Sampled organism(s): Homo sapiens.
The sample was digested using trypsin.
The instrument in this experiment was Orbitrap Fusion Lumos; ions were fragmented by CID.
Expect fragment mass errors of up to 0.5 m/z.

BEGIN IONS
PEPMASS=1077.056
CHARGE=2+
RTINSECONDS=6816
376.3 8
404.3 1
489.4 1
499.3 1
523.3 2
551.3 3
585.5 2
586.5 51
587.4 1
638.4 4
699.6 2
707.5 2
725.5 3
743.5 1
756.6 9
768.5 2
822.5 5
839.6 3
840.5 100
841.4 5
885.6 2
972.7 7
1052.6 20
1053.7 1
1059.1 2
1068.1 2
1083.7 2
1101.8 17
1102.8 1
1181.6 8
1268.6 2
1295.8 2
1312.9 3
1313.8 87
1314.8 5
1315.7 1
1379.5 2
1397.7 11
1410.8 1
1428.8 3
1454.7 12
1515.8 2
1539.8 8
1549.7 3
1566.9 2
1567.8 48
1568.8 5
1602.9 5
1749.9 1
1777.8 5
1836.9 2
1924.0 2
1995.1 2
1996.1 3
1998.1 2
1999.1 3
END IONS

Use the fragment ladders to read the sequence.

For the precursor at m/z 1077.056 in charge state 2+, the neutral mass is 2152.097 Da.

y series, C-terminal residue first, counted from water plus a proton (19.018):
y2 489.4: +470.4 = tentatively K(+229.16) + L/I, order unknown
y3 586.5: +97.1 = P
y4 699.6: +113.1 = L/I
y5 756.6: +57.0 = G
y6 885.6: +129.0 = E
y7 972.7: +87.1 = S
y8 1101.8: +129.1 = E
y10 1313.8: +212.0 = tentatively D + P, or L/I + V, order unknown
y11 1428.8: +115.0 = D
y12 1515.8: +87.0 = S
y13 1602.9: +87.1 = S
MH+ minus the last y ion: 550.2 = an unread stretch

b ions read from the N-terminal end; the starting point is a proton (1.007):
b2 404.3: +403.3 = possibly S + S, after taking off the terminal +229.16
b3 551.3: +147.0 = F
b4 638.4: +87.1 = S
b5 725.5: +87.1 = S
b6 840.5: +115.0 = D
b8 1052.6: +212.1 = tentatively D + P, or L/I + V, order unknown
b9 1181.6: +129.0 = E
b10 1268.6: +87.0 = S
b11 1397.7: +129.1 = E
b12 1454.7: +57.0 = G
b13 1567.8: +113.1 = L/I
b15 1777.8: +210.0 = tentatively L/I + P, order unknown
Subtract the last b ion from the whole peptide (MH+, less water): 357.3 = K(+229.16)

Between the cleavages of b 1777.8 and y 489.4, by the precursor mass: 113.1 = L/I

These singly charged ions give only part of the sequence: [gap 403.3]FSSD[gap 212.1]ESEGLPLK[TMT6plex]. Any L could be I.

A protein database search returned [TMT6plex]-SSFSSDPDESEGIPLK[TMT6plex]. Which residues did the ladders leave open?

403.3 = [TMT6plex]-SS (calculated 403.227)
212.1 = PD (calculated 212.080)
Calculated mass 2152.094 Da; observed 2152.097 Da.

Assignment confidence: 0.99
What each peak is: 489.4 is y2+, 586.5 is y3+, 699.6 is y4+, 756.6 is y5+, 885.6 is y6+, 972.7 is y7+, 1101.8 is y8+, 1313.8 is y10+, 1428.8 is y11+, 1515.8 is y12+, 1602.9 is y13+, 404.3 is b2+, 551.3 is b3+, 638.4 is b4+, 725.5 is b5+, 840.5 is b6+, 1052.6 is b8+, 1181.6 is b9+, 1268.6 is b10+, 1397.7 is b11+, 1454.7 is b12+, 1567.8 is b13+, 1777.8 is b15+, 1083.7 is y8-H2O+, 1295.8 is y10-H2O+, 1410.8 is y11-H2O+, 822.5 is b6-H2O+, 1549.7 is b13-H2O+, 1539.8 is a13+, 587.4 is y3+ M+1, 841.4 is b6+ M+1, 1053.7 is b8+ M+1, 1102.8 is y8+ M+1, 1314.8 is y10+ M+1, 1568.8 is b13+ M+1